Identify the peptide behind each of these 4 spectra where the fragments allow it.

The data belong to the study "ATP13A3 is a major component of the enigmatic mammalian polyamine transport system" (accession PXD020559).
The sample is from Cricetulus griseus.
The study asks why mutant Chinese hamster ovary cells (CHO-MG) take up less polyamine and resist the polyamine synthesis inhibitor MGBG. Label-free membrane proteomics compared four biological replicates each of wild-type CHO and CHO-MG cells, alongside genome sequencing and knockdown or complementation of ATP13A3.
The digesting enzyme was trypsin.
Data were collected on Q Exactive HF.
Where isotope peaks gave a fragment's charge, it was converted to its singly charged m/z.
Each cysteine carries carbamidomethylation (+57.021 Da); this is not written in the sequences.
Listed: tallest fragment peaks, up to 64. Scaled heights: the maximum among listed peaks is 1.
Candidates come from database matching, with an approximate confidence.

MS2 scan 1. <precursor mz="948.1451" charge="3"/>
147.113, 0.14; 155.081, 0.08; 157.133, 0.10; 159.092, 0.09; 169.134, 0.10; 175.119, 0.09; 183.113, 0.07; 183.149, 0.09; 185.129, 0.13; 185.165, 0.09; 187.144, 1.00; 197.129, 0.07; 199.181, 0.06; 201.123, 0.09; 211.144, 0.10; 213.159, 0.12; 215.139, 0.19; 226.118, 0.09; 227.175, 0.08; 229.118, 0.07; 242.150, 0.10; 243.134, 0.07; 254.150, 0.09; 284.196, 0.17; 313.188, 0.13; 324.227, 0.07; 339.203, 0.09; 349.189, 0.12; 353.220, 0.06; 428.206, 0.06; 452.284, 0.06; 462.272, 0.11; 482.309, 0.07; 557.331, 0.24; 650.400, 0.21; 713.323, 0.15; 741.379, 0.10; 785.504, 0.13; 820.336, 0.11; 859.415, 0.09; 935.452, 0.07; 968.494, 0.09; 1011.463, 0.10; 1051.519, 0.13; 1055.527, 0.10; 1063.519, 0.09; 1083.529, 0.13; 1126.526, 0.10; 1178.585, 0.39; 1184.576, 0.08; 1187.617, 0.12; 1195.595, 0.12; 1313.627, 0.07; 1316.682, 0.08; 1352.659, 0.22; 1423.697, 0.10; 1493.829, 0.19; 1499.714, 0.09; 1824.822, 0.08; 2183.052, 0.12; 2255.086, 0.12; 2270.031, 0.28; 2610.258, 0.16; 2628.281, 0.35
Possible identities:
1) TISSSLAVVDLIDAIQPGCINYDLVK + a calcium ion in place of two protons (+37.947 Da) (site open) (prob. 40%)
2) other (prob. 60%)
Measured neutral mass: 2841.413 Da
Assignments: 147.113 (y1), 187.144 (a2), 197.129 (b2-H2O), 215.139 (b2), 284.196 (internal-LAV), 313.188 (internal-AIQ), 339.203 (internal-IQP), 1011.463 (b10), 1063.519 (y9-H2O), 1083.529 (y19-NH3++), 1178.585 (y10), 1352.659 (b13), 1423.697 (b14), 2183.052 (y19), 2610.258 (y24-H2O), 2628.281 (y24)

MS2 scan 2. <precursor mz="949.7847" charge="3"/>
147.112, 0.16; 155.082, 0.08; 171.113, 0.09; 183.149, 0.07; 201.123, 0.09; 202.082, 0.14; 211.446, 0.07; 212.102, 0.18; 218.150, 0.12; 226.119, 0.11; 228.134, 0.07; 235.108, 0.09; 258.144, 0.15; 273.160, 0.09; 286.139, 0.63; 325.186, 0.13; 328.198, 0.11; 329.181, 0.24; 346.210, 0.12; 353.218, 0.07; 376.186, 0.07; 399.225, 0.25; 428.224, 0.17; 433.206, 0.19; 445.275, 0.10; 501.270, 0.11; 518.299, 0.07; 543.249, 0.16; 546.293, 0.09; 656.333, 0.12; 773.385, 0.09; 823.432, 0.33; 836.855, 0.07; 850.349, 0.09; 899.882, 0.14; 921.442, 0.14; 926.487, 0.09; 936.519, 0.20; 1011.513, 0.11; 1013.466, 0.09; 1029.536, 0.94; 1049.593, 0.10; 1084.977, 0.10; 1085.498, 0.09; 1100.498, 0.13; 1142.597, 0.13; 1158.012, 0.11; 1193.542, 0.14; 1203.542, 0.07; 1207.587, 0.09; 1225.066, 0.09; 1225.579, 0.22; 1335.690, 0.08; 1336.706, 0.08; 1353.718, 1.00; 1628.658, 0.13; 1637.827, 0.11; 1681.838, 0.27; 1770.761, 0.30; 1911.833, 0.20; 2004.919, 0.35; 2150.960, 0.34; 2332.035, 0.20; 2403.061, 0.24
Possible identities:
1) DGILSDEIYCPPETAVLLGSYAVQAK + a calcium ion in place of two protons (+37.947 Da) (site open) (prob. 90%)
Measured neutral mass: 2846.332 Da
Assignments: 147.112 (y1), 171.113 (internal-GI), 201.123 (y2-NH3), 218.150 (y2), 228.134 (internal-VQ), 235.108 (internal-YA), 258.144 (a3), 286.139 (b3), 328.198 (y3-H2O), 329.181 (y3-NH3), 346.210 (y3), 399.225 (b4), 445.275 (y4), 823.432 (y8), 921.442 (y17++), 936.519 (y9), 1049.593 (y10), 1225.066 (y22++), 1628.658 (b14), 1681.838 (y16), 1911.833 (b17), 2004.919 (y18), 2150.960 (b20-H2O), 2332.035 (b21), 2403.061 (b22)

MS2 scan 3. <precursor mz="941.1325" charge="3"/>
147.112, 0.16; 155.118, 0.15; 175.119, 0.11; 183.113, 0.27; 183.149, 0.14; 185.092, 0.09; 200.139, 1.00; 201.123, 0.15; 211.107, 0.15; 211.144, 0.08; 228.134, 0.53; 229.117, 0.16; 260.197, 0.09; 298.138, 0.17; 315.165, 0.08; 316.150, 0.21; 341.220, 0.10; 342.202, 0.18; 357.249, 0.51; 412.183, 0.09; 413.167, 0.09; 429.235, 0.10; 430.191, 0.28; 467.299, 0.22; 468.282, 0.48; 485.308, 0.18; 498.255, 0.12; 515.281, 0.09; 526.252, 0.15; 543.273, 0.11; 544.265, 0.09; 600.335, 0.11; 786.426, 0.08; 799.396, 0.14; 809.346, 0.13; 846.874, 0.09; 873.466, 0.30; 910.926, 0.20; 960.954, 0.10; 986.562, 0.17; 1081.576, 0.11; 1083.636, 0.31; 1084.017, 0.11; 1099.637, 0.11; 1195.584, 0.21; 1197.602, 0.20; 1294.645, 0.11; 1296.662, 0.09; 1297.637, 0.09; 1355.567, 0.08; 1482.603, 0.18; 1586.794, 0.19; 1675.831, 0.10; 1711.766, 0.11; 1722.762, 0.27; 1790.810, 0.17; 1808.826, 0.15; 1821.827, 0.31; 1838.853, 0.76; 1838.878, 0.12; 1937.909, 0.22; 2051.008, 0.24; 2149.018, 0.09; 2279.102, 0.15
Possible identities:
1) NLSDLIDLVPSLCEDLLSSVDQPLK plus a calcium ion in place of two protons (+37.947 Da), site not determined (prob. 90%)
Measured neutral mass: 2820.376 Da
Assignments: 147.112 (y1), 183.113 (internal-LS-H2O), 183.149 (internal-PL-CO), 185.092 (internal-PS), 200.139 (a2), 201.123 (internal-LS), 211.107 (b2-NH3), 211.144 (internal-PL), 228.134 (b2), 229.117 (internal-DL), 260.197 (y2), 298.138 (b3-NH3), 315.165 (b3), 316.150 (internal-LSD), 342.202 (internal-DLI), 357.249 (y3), 412.183 (b4-H2O), 413.167 (b4-NH3), 429.235 (internal-LSDL), 430.191 (b4), 467.299 (y4-H2O), 468.282 (y4-NH3), 485.308 (y4), 515.281 (a5), 526.252 (b5-NH3), 543.273 (b5), 600.335 (y5), 786.426 (y7), 873.466 (y8), 910.926 (y16-H2O++), 960.954 (y17-NH3++), 986.562 (y9), 1099.637 (y10), 1297.637 (y23++), 1722.762 (b15), 1821.827 (y16-NH3), 1838.853 (y16), 1937.909 (y17), 2051.008 (y18), 2149.018 (y19-NH3), 2279.102 (y20)

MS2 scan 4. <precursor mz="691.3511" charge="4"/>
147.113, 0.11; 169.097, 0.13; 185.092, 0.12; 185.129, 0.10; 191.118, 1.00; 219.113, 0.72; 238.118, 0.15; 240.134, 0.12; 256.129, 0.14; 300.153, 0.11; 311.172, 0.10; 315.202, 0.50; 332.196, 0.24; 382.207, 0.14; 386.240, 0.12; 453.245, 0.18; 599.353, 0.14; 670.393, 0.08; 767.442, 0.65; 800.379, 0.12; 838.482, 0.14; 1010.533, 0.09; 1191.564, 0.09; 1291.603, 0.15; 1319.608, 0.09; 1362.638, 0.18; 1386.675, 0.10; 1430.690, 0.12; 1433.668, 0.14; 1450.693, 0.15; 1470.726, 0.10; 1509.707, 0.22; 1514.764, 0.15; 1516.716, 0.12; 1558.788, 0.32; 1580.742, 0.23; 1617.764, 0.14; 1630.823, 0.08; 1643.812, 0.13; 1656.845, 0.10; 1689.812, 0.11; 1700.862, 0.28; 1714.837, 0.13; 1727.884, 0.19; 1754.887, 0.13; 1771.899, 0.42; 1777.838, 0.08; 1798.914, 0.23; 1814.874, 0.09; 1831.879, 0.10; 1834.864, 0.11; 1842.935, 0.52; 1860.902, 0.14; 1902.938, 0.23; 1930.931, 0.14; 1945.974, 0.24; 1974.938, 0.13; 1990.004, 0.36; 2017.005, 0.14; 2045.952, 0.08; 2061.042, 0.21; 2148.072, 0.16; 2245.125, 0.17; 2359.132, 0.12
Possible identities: no peptide assigned
Measured neutral mass: 2761.375 Da